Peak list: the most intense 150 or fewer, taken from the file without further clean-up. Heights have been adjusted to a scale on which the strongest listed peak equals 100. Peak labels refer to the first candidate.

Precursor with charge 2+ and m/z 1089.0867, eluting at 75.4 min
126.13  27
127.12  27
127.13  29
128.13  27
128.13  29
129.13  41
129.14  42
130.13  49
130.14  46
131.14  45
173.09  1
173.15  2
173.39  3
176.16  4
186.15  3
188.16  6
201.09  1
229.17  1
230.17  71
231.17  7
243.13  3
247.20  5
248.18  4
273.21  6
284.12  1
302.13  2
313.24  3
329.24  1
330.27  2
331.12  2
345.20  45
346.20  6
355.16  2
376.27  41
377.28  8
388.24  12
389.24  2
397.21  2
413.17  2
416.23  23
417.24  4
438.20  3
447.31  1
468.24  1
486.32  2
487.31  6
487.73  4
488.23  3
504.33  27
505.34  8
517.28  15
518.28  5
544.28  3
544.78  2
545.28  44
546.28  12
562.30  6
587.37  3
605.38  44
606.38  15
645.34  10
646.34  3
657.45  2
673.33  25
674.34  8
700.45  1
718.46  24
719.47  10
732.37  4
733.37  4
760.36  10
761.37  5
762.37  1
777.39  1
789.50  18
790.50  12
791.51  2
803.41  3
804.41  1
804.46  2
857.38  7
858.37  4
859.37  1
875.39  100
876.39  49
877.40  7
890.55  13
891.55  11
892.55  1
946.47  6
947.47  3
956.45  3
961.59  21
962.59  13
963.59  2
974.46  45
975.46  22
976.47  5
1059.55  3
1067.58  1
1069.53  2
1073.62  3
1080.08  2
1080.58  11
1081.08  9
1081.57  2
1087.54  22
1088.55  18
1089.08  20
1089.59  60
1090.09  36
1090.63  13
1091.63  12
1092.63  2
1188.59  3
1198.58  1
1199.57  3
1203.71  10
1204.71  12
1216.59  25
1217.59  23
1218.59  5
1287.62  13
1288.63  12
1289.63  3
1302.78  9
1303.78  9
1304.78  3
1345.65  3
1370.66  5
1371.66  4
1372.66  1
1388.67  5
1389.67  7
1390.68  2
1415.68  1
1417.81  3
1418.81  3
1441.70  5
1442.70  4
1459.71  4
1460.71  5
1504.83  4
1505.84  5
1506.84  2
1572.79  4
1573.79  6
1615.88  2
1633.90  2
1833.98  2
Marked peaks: 376.27 y1; 504.33 y2; 605.38 y3; 718.46 y4; 789.50 y5; 890.55 y6; 961.59 y7; 1203.71 y9; 1302.78 y10; 1417.81 y11; 1504.83 y12; 345.20 b1; 416.23 b2; 545.28 b3; 673.33 b4; 760.36 b5; 875.39 b6; 974.46 b7; 1216.59 b9; 1287.62 b10; 1388.67 b11; 1459.71 b12; 1572.79 b13; 486.32 y2-H2O; 487.31 y2-NH3; 587.37 y3-H2O; 700.45 y4-H2O; 1615.88 y13-NH3; 857.38 b6-H2O; 858.37 b6-NH3; 956.45 b7-H2O; 1069.53 b8-H2O; 1198.58 b9-H2O; 1370.66 b11-H2O; 1441.70 b12-H2O; 388.24 a2; 517.28 a3; 645.34 a4; 732.37 a5; 946.47 a7; 1188.59 a9; 1080.08 precursor-H2O++; 1080.58 precursor-NH3++; 1089.08 precursor++; 173.09 internal AT; 201.09 internal AE; 243.13 internal LE; 284.12 internal SDV-H2O; 302.13 internal SDV; 331.12 internal QSD; 230.17 intact tag; 126.13 reporter; 127.12 reporter; 127.13 reporter; 128.13 reporter; 128.13 reporter; 129.13 reporter; 129.14 reporter; 130.13 reporter; 130.14 reporter; 131.14 reporter; 231.17 intact tag isotope; 346.20 b1 isotope; 377.28 y1 isotope; 389.24 a2 isotope; 417.24 b2 isotope; 505.34 y2 isotope; 518.28 a3 isotope; 546.28 b3 isotope; 606.38 y3 isotope; 646.34 a4 isotope; 674.34 b4 isotope; 719.47 y4 isotope; 733.37 a5 isotope; 761.37 b5 isotope; 762.37 b5 2nd isotope; 790.50 y5 isotope; 791.51 y5 2nd isotope; 859.37 b6-NH3 isotope; 876.39 b6 isotope; 877.40 b6 2nd isotope; 891.55 y6 isotope; 892.55 y6 2nd isotope; 947.47 a7 isotope; 962.59 y7 isotope; 963.59 y7 2nd isotope; 975.46 b7 isotope; 976.47 b7 2nd isotope; 1081.08 precursor-NH3++ isotope; 1081.57 precursor-NH3++ 2nd isotope; 1204.71 y9 isotope; 1217.59 b9 isotope; 1218.59 b9 2nd isotope; 1288.63 b10 isotope; 1289.63 b10 2nd isotope; 1303.78 y10 isotope; 1304.78 y10 2nd isotope; 1371.66 b11-H2O isotope; 1372.66 b11-H2O 2nd isotope; 1389.67 b11 isotope; 1390.68 b11 2nd isotope; 1418.81 y11 isotope; 1442.70 b12-H2O isotope; 1460.71 b12 isotope; 1505.84 y12 isotope; 1506.84 y12 2nd isotope; 1573.79 b13 isotope
Suggested sequence: (+229.16)-DAEQSDVLEATALTQK(+229.16) (99%)
Modified residues: a TMT 6/10/11-plex tag on the N-terminus and a TMT 6/10/11-plex tag on K16
Elemental formula: C87[13C]8H159N21[15N]2O34
Intensity explained: 85%
Backbone bonds with an ion: 14 of 15
Source protein: ALG1, chitobiosyldiphosphodolichol beta-mannosyltransferase (Alg1, Q9VEE9)
Residues whose order the peaks leave open: L8-E9

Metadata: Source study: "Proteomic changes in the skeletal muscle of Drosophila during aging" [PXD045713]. The biological source of the sample is Drosophila melanogaster. Experimental condition: run type: fraction series; strain: w1118; material: thorax (skeletal muscle), male; mixed conditions: age 1 week and 8 weeks; fraction: 3. The proteins had been digested by trypsin. Spectra were acquired by HCD fragmentation; the instrument was Orbitrap Fusion.